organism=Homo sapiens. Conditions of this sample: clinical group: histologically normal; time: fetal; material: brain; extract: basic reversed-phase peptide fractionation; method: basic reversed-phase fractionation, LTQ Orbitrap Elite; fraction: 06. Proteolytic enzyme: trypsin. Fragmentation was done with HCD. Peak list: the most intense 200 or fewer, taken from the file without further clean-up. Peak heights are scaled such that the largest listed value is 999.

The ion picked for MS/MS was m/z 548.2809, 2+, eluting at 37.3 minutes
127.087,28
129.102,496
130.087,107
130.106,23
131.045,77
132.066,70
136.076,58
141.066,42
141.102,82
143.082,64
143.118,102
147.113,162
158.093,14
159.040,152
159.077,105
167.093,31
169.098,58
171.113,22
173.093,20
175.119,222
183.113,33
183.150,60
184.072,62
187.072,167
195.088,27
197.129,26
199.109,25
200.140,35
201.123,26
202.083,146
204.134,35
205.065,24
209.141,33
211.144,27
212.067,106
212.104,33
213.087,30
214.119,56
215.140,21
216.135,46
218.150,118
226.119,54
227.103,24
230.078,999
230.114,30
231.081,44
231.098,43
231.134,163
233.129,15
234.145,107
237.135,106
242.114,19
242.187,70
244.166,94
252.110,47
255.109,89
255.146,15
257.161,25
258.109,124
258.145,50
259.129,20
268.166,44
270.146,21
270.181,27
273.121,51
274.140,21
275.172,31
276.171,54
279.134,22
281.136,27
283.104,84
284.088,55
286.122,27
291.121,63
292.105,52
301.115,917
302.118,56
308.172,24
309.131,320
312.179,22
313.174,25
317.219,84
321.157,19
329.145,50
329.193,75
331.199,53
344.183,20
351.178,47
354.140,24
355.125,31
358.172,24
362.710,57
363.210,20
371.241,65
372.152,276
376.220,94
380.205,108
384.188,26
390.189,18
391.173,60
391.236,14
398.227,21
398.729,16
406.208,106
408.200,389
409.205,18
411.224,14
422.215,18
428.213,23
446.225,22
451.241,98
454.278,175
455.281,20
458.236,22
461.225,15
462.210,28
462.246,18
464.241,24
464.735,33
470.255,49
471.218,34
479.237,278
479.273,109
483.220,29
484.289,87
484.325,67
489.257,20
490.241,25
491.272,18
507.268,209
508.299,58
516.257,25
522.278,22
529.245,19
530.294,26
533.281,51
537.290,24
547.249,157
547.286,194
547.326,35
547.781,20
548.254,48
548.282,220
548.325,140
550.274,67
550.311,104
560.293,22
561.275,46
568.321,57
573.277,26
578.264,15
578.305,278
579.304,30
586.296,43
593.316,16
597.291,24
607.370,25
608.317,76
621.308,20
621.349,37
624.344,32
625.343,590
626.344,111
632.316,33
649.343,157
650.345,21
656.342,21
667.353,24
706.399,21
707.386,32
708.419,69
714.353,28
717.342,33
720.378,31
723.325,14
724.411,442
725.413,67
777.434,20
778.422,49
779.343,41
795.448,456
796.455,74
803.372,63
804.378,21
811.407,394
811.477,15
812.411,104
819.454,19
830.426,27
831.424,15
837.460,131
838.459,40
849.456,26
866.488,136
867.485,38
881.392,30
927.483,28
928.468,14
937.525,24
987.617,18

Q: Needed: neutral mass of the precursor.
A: First m/z − 1.00728, then × 2: 1094.547 Da.

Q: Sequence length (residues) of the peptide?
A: 11 residues in total.

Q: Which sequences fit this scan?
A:
1) [Carbamyl]-DAAAVGNHVAK (high, 99%)

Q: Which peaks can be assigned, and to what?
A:
- y1 +K, 147.113
- y2 +A, 218.150
- y3 +V, 317.219
- y4 +H, 454.278
- y5 +N, 568.321
- y6 +G, 625.343
- y6++, 313.174
- y7 +V, 724.411
- y7++, 362.710
- y8 +A, 795.448
- y8++, 398.227
- y9 +A, 866.488
- y10 +A, 937.525
- b1 +[Carbamyl]-D, 159.040
- b2 +A, 230.078
- b3 +A, 301.115
- b4 +A, 372.152
- b5 +V, 471.218
- b8 +GNH, 779.343
- y1-H2O, 129.102
- y1-NH3, 130.087
- y2-H2O, 200.140
- y2-NH3, 201.123
- y6-NH3, 608.317
- y7-NH3, 707.386
- y8-NH3, 778.422
- y9-NH3, 849.456
- b2-H2O, 212.067
- b3-H2O, 283.104
- b4-H2O, 354.140
- a1, 131.045
- a2, 202.083
- a3, 273.121
- precursor++, 548.282
- internal-AA, 143.082
- internal-AV-CO, 143.118
- internal-AV, 171.113
- internal-HV-CO, 209.141
- internal-AAA, 214.119
- internal-HV, 237.135
- internal-NH, 252.110
- internal-HVA, 308.172
- internal-GNH, 309.131
- internal-NHV, 351.178
- internal-VGNH, 408.200
- internal-NHVA, 422.215
- y1-H2O isotope, 130.106
- b2 isotope, 231.081
- b3 isotope, 302.118
- y7++ isotope, 363.210
- y8++ isotope, 398.729
- internal-VGNH isotope, 409.205
- y4 isotope, 455.281
- y6 isotope, 626.344
- y7 isotope, 725.413
- y8 isotope, 796.455
- y9 isotope, 867.485

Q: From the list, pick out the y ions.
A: y1, y2, y3, y4, y5, y6, y7, y8, y9 and y10.

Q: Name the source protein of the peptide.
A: NEDD8-activating enzyme E1 regulatory subunit (NAE1, Q13564), residues 353 to 363.

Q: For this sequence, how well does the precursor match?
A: The calculated m/z equals 548.2807; accordingly, the error equals +0.3 ppm.